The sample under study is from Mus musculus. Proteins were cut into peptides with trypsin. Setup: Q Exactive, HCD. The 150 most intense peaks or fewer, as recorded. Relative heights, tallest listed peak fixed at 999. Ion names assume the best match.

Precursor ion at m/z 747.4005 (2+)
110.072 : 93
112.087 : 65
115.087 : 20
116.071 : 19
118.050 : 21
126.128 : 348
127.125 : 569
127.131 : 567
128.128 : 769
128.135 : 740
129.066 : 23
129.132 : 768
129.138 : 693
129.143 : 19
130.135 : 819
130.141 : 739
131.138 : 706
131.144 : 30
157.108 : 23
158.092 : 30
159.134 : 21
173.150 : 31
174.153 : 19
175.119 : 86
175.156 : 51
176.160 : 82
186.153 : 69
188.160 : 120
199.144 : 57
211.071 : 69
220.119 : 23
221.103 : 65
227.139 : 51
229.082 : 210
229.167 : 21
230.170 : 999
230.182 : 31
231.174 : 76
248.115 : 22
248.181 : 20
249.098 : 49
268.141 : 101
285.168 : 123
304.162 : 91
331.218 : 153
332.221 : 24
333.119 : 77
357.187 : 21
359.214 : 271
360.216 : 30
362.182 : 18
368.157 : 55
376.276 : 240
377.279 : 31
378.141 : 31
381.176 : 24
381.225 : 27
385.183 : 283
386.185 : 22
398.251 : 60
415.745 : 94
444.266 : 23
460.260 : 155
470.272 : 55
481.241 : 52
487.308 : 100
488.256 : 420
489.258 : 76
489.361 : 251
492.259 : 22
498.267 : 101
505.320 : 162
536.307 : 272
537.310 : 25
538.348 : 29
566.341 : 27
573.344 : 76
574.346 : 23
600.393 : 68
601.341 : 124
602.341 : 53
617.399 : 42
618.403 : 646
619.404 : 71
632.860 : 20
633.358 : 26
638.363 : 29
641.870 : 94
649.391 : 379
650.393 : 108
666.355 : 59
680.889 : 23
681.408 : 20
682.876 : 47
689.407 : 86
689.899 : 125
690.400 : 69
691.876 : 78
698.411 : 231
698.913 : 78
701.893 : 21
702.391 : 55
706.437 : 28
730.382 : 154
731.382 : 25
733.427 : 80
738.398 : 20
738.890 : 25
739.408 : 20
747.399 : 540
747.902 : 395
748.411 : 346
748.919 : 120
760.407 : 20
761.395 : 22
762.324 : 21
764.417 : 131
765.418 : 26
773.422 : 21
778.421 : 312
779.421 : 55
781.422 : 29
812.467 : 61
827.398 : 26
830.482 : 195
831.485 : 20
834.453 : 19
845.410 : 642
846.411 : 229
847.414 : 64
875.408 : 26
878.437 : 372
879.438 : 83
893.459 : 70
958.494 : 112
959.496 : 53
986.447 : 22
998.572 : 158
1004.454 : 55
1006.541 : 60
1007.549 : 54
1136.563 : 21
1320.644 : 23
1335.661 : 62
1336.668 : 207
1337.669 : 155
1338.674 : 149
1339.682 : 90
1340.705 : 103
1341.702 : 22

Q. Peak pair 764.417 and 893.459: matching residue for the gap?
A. Peak-to-peak difference 129.042; matches glutamate (E), residue mass 129.043.

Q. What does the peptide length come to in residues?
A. A total of 8 residues.

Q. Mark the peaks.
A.
* 376.276 = y1 +K[TMT6plex]
* 536.307 = y2 +C[Carbamidomethyl]
* 649.391 = y3 +I
* 764.417 = y4 +D
* 893.459 = y5 +E
* 1006.541 = y6 +L
* 359.214 = b1 +[TMT6plex]-E
* 488.256 = b2 +E
* 601.341 = b3 +L
* 730.382 = b4 +E
* 845.410 = b5 +D
* 958.494 = b6 +I
* 827.398 = b5-H2O
* 331.218 = a1
* 460.260 = a2
* 573.344 = a3
* 702.391 = a4
* 738.398 = parent-H2O^2
* 738.890 = parent-NH3^2
* 747.399 = parent^2
* 230.170 = whole tag
* 126.128 = reporter ion
* 127.125 = reporter ion
* 127.131 = reporter ion
* 128.128 = reporter ion
* 128.135 = reporter ion
* 129.132 = reporter ion
* 129.138 = reporter ion
* 129.143 = reporter ion
* 130.135 = reporter ion
* 130.141 = reporter ion
* 131.138 = reporter ion
* 131.144 = reporter ion
* 231.174 = whole tag+i
* 332.221 = a1+i
* 360.216 = b1+i
* 377.279 = y1+i
* 489.258 = b2+i
* 537.310 = y2+i
* 574.346 = a3+i
* 602.341 = b3+i
* 650.393 = y3+i
* 731.382 = b4+i
* 747.902 = parent^2+i
* 765.418 = y4+i
* 846.411 = b5+i
* 847.414 = b5+2i
* 959.496 = b6+i
* 1007.549 = y6+i

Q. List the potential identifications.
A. [TMT6plex]-EELEDIC[Carbamidomethyl]K[TMT6plex] (prob. 0.99)

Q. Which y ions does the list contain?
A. y1, y2, y3, y4, y5 and y6.